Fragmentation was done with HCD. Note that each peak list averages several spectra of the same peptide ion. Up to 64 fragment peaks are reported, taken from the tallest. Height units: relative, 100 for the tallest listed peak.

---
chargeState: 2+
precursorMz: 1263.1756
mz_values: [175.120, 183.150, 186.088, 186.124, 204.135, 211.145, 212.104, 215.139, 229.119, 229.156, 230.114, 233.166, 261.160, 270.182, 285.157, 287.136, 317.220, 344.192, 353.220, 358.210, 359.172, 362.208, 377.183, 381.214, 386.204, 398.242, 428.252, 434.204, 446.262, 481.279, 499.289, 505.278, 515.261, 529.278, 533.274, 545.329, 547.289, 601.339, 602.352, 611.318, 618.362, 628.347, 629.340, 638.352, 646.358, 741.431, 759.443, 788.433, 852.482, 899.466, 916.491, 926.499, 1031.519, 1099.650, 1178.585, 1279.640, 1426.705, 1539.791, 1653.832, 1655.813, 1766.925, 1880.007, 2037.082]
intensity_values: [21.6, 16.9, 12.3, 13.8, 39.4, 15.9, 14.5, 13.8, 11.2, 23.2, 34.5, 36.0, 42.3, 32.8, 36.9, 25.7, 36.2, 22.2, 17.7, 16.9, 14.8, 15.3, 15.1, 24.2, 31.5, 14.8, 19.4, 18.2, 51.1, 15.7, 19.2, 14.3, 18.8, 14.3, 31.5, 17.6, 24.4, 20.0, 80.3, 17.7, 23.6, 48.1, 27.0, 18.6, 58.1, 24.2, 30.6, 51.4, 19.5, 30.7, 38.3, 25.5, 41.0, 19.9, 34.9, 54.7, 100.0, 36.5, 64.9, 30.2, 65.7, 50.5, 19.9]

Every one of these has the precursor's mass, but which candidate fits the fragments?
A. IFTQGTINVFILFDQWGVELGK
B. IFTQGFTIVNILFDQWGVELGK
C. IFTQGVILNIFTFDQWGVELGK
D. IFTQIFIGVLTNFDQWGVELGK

Best fit: C
The b and y ions that match come to 13 for A, 13 for B, 21 for C and 11 for D.

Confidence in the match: confident
Peak annotations:
* 204.135 = y_2
* 317.220 = y_3
* 446.262 = y_4
* 545.329 = y_5
* 602.352 = y_6
* 788.433 = y_7
* 916.491 = y_8
* 1031.519 = y_9
* 1178.585 = y_10
* 1279.640 = y_11
* 1426.705 = y_12
* 1539.791 = y_13
* 1653.832 = y_14
* 1766.925 = y_15
* 1880.007 = y_16
* 261.160 = b_2
* 362.208 = b_3
* 547.289 = b_5
* 646.358 = b_6
* 759.443 = b_7
* 1099.650 = b_10
* 186.124 = y_2-H2O
* 428.252 = y_4-H2O
* 899.466 = y_8-NH3
* 529.278 = b_5-H2O
* 628.347 = b_6-H2O
* 741.431 = b_7-H2O
* 233.166 = a_2
* 618.362 = a_6
* 186.088 = internal QG
* 212.104 = internal TQ-H2O
* 229.119 = internal VE
* 230.114 = internal TQ
* 270.182 = internal GVI
* 285.157 = internal QGV
* 287.136 = internal TQG
* 359.172 = internal FTQ-H2O
* 377.183 = internal FTQ
* 386.204 = internal TQGV
* 398.242 = internal QGVI
* 434.204 = internal FTQG
* 629.340 = b_6-H2O iso1